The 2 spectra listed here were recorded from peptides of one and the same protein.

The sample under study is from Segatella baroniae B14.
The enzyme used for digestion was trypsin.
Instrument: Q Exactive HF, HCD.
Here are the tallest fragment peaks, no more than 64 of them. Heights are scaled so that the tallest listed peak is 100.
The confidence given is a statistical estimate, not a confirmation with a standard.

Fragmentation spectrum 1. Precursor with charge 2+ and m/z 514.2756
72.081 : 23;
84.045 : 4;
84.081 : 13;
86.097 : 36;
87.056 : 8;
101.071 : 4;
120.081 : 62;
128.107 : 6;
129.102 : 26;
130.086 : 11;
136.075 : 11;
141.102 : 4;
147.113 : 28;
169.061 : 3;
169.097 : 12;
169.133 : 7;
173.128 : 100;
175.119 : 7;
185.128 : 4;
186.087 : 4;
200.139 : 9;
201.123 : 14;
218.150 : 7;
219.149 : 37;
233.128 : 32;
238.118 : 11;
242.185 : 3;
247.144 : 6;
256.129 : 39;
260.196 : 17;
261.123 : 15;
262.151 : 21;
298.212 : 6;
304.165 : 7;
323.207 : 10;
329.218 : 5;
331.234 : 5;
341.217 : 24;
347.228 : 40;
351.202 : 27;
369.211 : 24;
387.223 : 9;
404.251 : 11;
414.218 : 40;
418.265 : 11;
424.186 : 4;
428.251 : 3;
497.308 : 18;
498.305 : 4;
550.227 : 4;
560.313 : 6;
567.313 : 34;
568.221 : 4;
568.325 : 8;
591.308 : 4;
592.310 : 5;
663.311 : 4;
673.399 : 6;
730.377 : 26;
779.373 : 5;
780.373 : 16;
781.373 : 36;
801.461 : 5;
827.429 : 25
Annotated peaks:
y1 +K	147.113
y2 +I	260.196
y3 +S	347.228
y4 +G	404.251
y5 +Y	567.313
y6 +Y	730.377
y7 +P	827.429
y7(2+)	414.218
b2 +SI	201.123
y1-H2O	129.102
y1-NH3	130.086
y2-H2O	242.185
y3-H2O	329.218
y4-NH3	387.223
b6-H2O	663.311
a2	173.128
internal-PY-CO	233.128
internal-PY	261.123
internal-PYY	424.186
imm(K-NH3)	84.081
imm(L/I)	86.097
imm(Y)	136.075
Match: SIPYYGSIK
Probability: 99%
Alternatives: none close

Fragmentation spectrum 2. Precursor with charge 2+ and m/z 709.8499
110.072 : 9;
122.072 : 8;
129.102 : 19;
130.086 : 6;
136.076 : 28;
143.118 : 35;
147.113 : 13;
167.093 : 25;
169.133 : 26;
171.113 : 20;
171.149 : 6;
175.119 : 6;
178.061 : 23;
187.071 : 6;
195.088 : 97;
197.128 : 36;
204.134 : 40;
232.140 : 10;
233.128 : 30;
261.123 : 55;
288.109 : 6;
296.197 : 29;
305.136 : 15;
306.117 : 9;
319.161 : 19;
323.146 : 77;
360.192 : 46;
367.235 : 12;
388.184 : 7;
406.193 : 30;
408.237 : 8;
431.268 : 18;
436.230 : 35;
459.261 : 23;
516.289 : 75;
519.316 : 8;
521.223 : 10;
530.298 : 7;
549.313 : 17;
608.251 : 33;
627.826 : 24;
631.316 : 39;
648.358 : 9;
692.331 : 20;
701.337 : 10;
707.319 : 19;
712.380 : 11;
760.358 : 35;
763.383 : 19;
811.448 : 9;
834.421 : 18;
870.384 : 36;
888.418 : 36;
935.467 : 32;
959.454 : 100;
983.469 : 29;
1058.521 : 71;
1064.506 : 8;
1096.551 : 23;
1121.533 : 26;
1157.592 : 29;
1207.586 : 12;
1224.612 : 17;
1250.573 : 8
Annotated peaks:
y1 +K	147.113
y2 +G	204.134
y3 +N[+0.9840]	319.161
y4 +S	406.193
y5 +D	521.223
y6 +S	608.251
y7 +V	707.319
y8 +Y	870.384
y9 +L	983.469
y10 +I	1096.551
y11 +Q	1224.612
b2 +GH	195.088
b3 +Q	323.146
b4 +I	436.230
b5 +L	549.313
b6 +Y	712.380
b7 +V	811.448
y1-H2O	129.102
y1-NH3	130.086
y4-H2O	388.184
y11-NH3	1207.586
b3-H2O	305.136
b3-NH3	306.117
a2	167.093
a4	408.237
precursor-NH3(2+)	701.337
imm(H)	110.072
imm(Y)	136.076
Match: GHQILYVSDSN[+0.9840]GK
Probability: 99%
Alternatives: none close

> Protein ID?
Prolyl oligopeptidase family protein (PBR_2222, D8DWZ4).

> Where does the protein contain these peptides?
GHQILYVSDSNGK (51-63), SIPYYGSIK (132-140).

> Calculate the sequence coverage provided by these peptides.
22 of 695 residues; coverage 3%.